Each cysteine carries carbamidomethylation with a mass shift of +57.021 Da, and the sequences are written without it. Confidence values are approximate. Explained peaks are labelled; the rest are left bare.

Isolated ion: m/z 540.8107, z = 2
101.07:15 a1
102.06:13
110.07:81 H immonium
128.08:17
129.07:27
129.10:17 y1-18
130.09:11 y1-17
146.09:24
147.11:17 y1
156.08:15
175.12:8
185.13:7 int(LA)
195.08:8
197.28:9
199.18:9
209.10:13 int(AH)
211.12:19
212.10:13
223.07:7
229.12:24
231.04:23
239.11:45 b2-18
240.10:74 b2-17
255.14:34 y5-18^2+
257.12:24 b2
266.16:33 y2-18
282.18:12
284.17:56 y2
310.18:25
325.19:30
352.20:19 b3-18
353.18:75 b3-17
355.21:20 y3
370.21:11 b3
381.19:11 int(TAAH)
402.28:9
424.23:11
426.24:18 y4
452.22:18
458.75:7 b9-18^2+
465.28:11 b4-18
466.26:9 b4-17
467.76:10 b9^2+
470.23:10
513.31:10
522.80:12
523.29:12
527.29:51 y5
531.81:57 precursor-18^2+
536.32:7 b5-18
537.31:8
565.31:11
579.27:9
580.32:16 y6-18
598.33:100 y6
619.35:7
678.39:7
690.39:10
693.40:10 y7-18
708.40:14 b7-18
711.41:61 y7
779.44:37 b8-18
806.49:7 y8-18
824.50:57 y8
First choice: QQLLATAAHK, 0.99
Mods: none
Formula: C47H81N15O14
Intensity explained: 71%
Cleavages seen: 8 of 9
Protein match: ATP-dependent DNA helicase Q5 (RECQL5, O94762)
Position in protein: 750-759
Precursor neutral mass: 1079.607 Da

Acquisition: This sample is of Homo sapiens origin. The sample: strain: HEK293; material: cells; extract: total proteome; method: SILAC labelling; fraction: 04. Enzymatic digestion was performed using trypsin. Ion dissociation was performed by HCD.